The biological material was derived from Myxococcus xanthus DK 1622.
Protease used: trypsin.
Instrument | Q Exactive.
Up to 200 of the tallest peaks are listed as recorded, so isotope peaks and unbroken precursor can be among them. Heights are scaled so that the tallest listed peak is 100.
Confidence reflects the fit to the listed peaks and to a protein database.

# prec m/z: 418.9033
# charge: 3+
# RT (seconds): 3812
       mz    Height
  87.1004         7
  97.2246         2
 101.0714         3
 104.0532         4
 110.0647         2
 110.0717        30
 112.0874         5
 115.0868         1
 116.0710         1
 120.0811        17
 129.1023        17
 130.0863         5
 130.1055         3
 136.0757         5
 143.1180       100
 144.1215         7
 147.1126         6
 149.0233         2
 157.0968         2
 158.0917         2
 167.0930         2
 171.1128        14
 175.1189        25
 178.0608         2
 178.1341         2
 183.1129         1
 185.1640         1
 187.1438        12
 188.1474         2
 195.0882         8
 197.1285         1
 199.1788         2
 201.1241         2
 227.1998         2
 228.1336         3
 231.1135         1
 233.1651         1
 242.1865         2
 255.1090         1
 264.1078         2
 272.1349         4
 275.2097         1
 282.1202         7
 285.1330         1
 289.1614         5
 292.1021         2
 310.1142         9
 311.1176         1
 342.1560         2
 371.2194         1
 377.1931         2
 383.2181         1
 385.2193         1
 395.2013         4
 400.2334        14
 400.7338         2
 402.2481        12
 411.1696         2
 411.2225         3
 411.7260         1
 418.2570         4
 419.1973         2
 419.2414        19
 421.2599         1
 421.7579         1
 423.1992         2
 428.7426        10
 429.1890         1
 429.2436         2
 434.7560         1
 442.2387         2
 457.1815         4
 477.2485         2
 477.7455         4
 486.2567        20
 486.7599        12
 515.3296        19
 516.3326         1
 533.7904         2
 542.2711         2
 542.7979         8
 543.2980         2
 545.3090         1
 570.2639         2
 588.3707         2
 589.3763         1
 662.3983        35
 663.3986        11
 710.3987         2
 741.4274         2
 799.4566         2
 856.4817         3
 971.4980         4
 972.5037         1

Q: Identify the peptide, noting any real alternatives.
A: GILDGHFILNR - very strong

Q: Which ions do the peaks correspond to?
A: H immonium 110.0717, R-NH3 immonium 112.0874, F immonium 120.0811, a2 143.1180, a2 iso1 144.1215, y1-NH3 158.0917, GH-CO internal 167.0930, b2 171.1128, y1 175.1189, GH internal 195.0882, LN internal 228.1336, y2-NH3 272.1349, HF internal 285.1330, y2 289.1614, DGH internal 310.1142, DGH internal iso1 311.1176, GHF internal 342.1560, y3-NH3 385.2193, y6++ 400.2334, y6++ iso1 400.7338, y3 402.2481, LDGH internal 423.1992, y7++ 428.7426, y7++ iso1 429.2436, DGHF internal 457.1815, y8-H2O++ 477.2485, y8-NH3++ 477.7455, y8++ 486.2567, y8++ iso1 486.7599, y4 515.3296, y4 iso1 516.3326, y9-H2O++ 533.7904, y9++ 542.7979, y9++ iso1 543.2980, y5 662.3983, y5 iso1 663.3986, y6 799.4566, y7 856.4817, y8 971.4980, y8 iso1 972.5037